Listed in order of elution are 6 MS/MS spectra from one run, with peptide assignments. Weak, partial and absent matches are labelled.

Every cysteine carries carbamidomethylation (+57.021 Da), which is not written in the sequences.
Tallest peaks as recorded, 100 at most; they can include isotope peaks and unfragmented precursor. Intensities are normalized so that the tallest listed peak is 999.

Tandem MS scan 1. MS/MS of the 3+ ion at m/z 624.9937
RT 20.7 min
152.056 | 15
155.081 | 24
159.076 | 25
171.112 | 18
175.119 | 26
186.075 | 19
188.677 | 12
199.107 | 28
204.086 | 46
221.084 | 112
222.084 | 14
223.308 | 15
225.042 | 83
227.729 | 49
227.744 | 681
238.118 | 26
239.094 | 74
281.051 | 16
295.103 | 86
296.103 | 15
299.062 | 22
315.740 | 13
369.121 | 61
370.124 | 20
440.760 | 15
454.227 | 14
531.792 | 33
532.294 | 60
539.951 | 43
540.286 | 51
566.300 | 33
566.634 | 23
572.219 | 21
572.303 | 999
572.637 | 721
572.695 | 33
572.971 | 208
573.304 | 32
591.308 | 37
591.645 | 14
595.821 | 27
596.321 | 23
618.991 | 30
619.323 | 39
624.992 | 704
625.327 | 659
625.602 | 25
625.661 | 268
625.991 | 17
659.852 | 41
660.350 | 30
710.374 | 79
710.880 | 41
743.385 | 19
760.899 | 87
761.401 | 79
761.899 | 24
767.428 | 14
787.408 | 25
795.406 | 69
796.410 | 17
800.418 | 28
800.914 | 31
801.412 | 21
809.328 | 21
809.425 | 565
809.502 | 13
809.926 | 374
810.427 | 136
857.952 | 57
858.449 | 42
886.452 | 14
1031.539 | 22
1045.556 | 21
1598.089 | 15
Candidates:
  ASPPTLTSATASPTATATAR, probability 90%
Calculated monoisotopic mass: 1871.9589 Da
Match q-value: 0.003
Peak identities:
175.12	y1
710.37	y15 2+
760.90	y16 2+
809.43	y17 2+
539.95	y17 3+
857.95	y18 2+
572.30	y18 3+
159.08	b2
454.23	b5
800.42	y17-H2O 2+
800.91	y17-NH3 2+
238.12	b3-H2O
618.99	parent-H2O 3+
619.32	parent-NH3 3+
624.99	parent 3+
540.29	y17 3+ 13C
572.64	y18 3+ 13C
572.97	y18 3+ 13C2
573.30	y18 3+ 13C3
625.33	parent 3+ 13C
625.66	parent 3+ 13C2
625.99	parent 3+ 13C3
710.88	y15 2+ 13C
761.40	y16 2+ 13C
761.90	y16 2+ 13C2
801.41	y17-NH3 2+ 13C
809.93	y17 2+ 13C
810.43	y17 2+ 13C2
858.45	y18 2+ 13C

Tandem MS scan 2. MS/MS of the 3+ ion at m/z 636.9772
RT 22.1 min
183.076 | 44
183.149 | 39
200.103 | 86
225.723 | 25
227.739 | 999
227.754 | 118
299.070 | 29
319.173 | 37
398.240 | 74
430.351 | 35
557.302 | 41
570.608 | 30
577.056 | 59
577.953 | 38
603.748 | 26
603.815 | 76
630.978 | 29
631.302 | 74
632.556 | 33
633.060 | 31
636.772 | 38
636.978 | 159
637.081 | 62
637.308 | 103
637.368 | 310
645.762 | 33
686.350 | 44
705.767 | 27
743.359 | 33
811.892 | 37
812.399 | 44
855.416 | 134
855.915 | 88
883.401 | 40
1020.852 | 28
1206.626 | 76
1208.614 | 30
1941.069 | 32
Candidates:
  AQSGSGSQPLLQSPHDSGR, probability 90%
Calculated monoisotopic mass: 1907.9086 Da
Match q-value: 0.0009
Peak identities:
319.17	y3
883.40	y8
1206.63	y11
603.82	y11 2+
811.89	y16 2+
855.42	y17 2+
570.61	y17 3+
200.10	b2
183.08	b2-NH3
630.98	parent-H2O 3+
631.30	parent-NH3 3+
636.98	parent 3+
637.31	parent 3+ 13C
812.40	y16 2+ 13C
855.92	y17 2+ 13C

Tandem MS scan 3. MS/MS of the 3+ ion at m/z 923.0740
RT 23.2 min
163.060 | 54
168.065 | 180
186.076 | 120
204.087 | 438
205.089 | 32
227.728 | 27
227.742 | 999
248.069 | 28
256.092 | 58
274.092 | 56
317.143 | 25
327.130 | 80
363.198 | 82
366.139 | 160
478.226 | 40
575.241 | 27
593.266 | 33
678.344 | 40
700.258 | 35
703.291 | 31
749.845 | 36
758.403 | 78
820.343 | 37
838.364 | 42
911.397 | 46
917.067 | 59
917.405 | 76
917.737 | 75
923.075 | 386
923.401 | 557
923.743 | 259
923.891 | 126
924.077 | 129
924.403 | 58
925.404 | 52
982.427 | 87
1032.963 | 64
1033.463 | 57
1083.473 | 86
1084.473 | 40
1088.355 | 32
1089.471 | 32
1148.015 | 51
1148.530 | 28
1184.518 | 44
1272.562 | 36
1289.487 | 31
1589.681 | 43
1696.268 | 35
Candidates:
  GDTAQTEPQHLSGSSSTTGSCSLDSTR, probability 90%
Calculated monoisotopic mass: 2766.1999 Da
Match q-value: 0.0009
Peak identities:
363.20	y3
478.23	y4
678.34	y6
838.36	y7
982.43	y9
1083.47	y10
1184.52	y11
1589.68	y16
1032.96	y20 2+
1148.02	y22 2+
703.29	b7
911.40	y18-H2O 2+
256.09	b3-H2O
327.13	b4-H2O
917.07	parent-H2O 3+
923.08	parent 3+
917.41	parent-H2O 3+ 13C
917.74	parent-H2O 3+ 13C2
923.40	parent 3+ 13C
923.74	parent 3+ 13C2
924.08	parent 3+ 13C3
1033.46	y20 2+ 13C
1084.47	y10 13C

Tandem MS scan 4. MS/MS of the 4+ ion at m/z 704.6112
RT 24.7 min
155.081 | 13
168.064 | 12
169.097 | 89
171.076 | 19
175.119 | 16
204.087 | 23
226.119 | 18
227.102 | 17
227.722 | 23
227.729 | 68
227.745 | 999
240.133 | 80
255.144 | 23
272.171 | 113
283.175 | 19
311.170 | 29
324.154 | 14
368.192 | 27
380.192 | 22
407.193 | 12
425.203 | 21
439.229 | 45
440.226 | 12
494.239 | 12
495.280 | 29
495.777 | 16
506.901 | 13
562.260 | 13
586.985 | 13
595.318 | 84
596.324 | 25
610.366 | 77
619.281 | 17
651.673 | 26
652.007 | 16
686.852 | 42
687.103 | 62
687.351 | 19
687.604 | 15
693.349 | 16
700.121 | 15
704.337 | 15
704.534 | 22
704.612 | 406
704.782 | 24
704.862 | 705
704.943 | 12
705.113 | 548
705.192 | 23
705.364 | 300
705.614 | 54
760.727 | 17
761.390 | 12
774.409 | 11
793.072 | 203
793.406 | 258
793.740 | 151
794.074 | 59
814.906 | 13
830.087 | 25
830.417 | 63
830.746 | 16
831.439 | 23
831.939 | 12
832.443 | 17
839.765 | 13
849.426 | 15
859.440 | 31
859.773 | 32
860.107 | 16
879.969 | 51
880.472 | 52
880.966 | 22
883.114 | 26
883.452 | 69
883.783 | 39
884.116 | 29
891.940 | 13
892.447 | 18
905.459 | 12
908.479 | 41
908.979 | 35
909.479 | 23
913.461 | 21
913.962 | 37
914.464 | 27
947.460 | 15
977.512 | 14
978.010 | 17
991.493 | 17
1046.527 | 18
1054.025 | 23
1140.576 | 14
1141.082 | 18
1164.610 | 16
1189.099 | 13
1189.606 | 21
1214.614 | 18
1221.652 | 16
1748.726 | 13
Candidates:
  APAAQPPTEHGPPPPRPAPGPAEPPEPR, probability 99%
Calculated monoisotopic mass: 2814.4202 Da
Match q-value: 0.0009
Peak identities:
175.12	y1
272.17	y2
595.32	y5
892.45	y8
1046.53	y10
1214.61	y12
831.44	y16 2+
879.97	y17 2+
586.99	y17 3+
908.48	y18 2+
651.67	y19 3+
1140.58	y22 2+
760.73	y22 3+
1189.10	y23 2+
793.07	y23 3+
859.44	y25 3+
883.11	y26 3+
686.85	y27 4+
169.10	b2
240.13	b3
311.17	b4
439.23	b5
255.14	y2-NH3
774.41	y15-NH3 2+
283.18	a4
704.61	parent 4+
226.12	int(APG)
324.15	int(EPP)
368.19	int(PAAQ)
425.20	int(PPTE)
562.26	int(PPTEH)
619.28	int(PPTEHG)
596.32	y5 13C
652.01	y19 3+ 13C
687.10	y27 4+ 13C
687.35	y27 4+ 13C2
687.60	y27 4+ 13C3
704.86	parent 4+ 13C
705.11	parent 4+ 13C2
705.36	parent 4+ 13C3
793.41	y23 3+ 13C
793.74	y23 3+ 13C2
794.07	y23 3+ 13C3
831.94	y16 2+ 13C
832.44	y16 2+ 13C2
859.77	y25 3+ 13C
860.11	y25 3+ 13C2
880.47	y17 2+ 13C
880.97	y17 2+ 13C2
883.45	y26 3+ 13C
883.78	y26 3+ 13C2
884.12	y26 3+ 13C3
908.98	y18 2+ 13C
909.48	y18 2+ 13C2
1141.08	y22 2+ 13C
1189.61	y23 2+ 13C

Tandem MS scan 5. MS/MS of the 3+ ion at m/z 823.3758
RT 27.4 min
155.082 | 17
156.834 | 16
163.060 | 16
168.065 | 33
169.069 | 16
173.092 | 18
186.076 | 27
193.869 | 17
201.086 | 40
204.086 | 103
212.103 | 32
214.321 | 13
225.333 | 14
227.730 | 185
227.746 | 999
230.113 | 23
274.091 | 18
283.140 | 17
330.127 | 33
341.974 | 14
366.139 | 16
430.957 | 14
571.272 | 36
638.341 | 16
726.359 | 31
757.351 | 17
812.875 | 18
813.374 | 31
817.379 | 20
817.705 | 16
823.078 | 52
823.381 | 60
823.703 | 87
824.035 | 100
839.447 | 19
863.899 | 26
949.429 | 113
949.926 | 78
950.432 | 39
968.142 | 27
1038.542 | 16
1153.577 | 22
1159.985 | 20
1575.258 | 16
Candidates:
  AEEAGIGDTPNMEDQAAGHVTQAR, probability 90%
Calculated monoisotopic mass: 2467.1034 Da
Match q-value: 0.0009
Peak identities:
839.45	y8
1038.54	y10
1153.58	y11
812.88	y15 2+
949.43	y18 2+
201.09	b2
330.13	b3
571.27	b6
173.09	a2
817.38	parent-H2O 3+
813.37	y15 2+ 13C
949.93	y18 2+ 13C
950.43	y18 2+ 13C2

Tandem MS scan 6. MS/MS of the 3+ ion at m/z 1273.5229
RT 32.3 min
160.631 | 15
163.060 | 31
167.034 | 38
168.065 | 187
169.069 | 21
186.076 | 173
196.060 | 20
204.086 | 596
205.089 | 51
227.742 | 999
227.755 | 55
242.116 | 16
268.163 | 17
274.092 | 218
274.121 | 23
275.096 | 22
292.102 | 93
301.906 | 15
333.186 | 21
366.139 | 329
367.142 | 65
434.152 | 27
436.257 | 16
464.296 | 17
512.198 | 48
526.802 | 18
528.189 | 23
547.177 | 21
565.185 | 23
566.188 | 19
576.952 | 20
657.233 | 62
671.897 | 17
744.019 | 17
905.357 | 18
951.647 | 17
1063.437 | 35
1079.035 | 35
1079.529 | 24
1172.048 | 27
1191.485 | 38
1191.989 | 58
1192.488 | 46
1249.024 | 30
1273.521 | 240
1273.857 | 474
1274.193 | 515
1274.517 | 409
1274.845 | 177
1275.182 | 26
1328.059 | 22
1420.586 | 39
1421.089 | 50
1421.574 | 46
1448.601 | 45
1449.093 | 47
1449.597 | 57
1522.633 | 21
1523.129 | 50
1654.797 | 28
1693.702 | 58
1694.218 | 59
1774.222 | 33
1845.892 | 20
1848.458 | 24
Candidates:
  LCCPSGTFGPSCLPCPGGTERPCGGYGQCEGEGTR, probability 60%
Peak identities:
333.19	y3
1191.49	y22 2+
1328.06	y24 2+
1448.60	y27 2+
274.12	b2
434.15	b3
905.36	b8-H2O
1273.52	parent 3+
1191.99	y22 2+ 13C
1192.49	y22 2+ 13C2
1273.86	parent 3+ 13C
1274.19	parent 3+ 13C2
1274.52	parent 3+ 13C3
1449.09	y27 2+ 13C
1449.60	y27 2+ 13C2

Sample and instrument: Proteins were proteolysed with trypsin. Dissociation method: HCD.